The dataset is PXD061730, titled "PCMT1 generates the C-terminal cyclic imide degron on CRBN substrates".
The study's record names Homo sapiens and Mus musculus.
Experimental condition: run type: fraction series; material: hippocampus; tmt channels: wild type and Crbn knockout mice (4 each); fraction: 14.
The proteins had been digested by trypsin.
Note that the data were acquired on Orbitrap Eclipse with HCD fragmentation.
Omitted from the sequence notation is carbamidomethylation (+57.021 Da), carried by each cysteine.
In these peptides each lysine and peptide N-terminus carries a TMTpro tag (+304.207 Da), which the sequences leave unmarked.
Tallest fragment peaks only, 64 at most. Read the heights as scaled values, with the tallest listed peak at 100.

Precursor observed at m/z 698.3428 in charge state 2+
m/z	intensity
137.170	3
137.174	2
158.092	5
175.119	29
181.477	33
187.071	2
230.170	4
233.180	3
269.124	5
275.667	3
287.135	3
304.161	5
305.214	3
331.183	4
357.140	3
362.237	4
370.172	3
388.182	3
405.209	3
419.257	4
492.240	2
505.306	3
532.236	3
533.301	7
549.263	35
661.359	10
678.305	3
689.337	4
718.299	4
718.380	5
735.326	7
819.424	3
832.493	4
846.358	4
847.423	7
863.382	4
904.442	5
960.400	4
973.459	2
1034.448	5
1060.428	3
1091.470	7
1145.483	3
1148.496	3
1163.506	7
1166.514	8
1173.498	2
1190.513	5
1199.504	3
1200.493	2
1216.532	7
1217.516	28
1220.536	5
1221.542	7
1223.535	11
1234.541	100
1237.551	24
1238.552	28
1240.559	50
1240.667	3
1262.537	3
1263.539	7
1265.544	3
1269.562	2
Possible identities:
1. GGNQGEGSTER: 0.99
Chemical formula: C48[13C]7H91N17[15N]2O23
Theoretical neutral mass: 1394.6711 Da
Intensity explained: 31%
Source protein: Acyl-CoA 6-desaturase (Fads2, Q9Z0R9)
Species: Mus musculus
Observed mass: 1394.671 Da
Order not shown by the fragments: none
Fragment ions:
- y1, 175.119
- y2, 304.161
- y3, 405.209
- y4, 492.240
- y5, 549.263
- y6, 678.305
- y7, 735.326
- y8, 863.382
- y10, 1034.448
- b1, 362.237
- b2, 419.257
- b3, 533.301
- b4, 661.359
- b5, 718.380
- b6, 847.423
- b7, 904.442
- y1-NH3, 158.092
- y2-NH3, 287.135
- y3-NH3, 388.182
- y5-NH3, 532.236
- y7-NH3, 718.299
- y8-NH3, 846.358
- y9-NH3, 960.400
- b8-H2O, 973.459
- a3, 505.306
- a6, 819.424
- p-H2O 2+, 689.337
- whole tag, 305.214